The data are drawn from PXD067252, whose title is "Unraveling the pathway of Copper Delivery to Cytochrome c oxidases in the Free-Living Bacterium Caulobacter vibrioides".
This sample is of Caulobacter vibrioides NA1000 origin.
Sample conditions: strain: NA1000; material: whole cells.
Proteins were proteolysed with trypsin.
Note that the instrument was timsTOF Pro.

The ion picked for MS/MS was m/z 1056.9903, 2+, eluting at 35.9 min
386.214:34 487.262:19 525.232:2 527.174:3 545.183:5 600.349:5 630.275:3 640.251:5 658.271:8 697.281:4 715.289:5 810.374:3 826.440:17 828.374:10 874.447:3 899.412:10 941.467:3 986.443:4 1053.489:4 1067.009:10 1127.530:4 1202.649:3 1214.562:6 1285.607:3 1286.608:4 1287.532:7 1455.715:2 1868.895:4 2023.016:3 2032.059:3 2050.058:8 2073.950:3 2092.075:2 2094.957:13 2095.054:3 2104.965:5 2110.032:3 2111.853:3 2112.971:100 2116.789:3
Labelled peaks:
* 386.214 = y4
* 487.262 = y5 +T
* 600.349 = y6 +L
* 826.440 = y8 +PE
* 941.467 = y9 +D
* 1127.530 = y11 +DA
* 1214.562 = y12 +S
* 1285.607 = y13 +A
* 1455.715 = y15 +GL
* 1868.895 = y19
* 545.183 = b5
* 658.271 = b6 +L
* 715.289 = b7 +G
* 828.374 = b8 +L
* 899.412 = b9 +A
* 986.443 = b10 +S
* 1287.532 = b13 +DAD
* 527.174 = b5-H2O
* 640.251 = b6-H2O
* 697.281 = b7-H2O
* 630.275 = a6
* 2112.971 = p
* 1286.608 = y13 M+1
Matches:
1. DEGQDLGLASDADPELTPGGR [near certain]
Modified residues: none
Explained intensity: 78%
Bonds covered: 12 of 20
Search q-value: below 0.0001
Protein's organism: Caulobacter vibrioides
Precursor neutral mass: 2111.966 Da
Stretches of unproven order: D1-E2, G3-D5, D11-A12, P14-E15, P18-R21